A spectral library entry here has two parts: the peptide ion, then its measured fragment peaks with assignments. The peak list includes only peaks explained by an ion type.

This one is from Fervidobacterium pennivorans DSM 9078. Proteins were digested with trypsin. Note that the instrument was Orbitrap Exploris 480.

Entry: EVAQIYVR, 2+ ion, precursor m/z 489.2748
136.076 ... 618 imm(Y); 143.118 ... 197 internal VA-CO; 171.114 ... 73 internal VA; 175.119 ... 387 y1+; 200.103 ... 371 internal AQ;
201.124 ... 1000 a2+; 211.108 ... 139 b2-H2O+; 229.118 ... 194 b2+; 257.160 ... 85 y2-NH3+; 263.140 ... 58 internal YV;
274.187 ... 145 y2+; 282.145 ... 146 b3-H2O+; 299.172 ... 108 internal VAQ; 313.187 ... 78 internal AQI; 410.204 ... 93 b4-H2O+;
420.224 ... 76 y3-NH3+; 437.251 ... 524 y3+; 550.335 ... 639 y4+; 661.369 ... 300 y5-NH3+; 678.394 ... 388 y5+;
749.432 ... 985 y6+
Confidence: 99%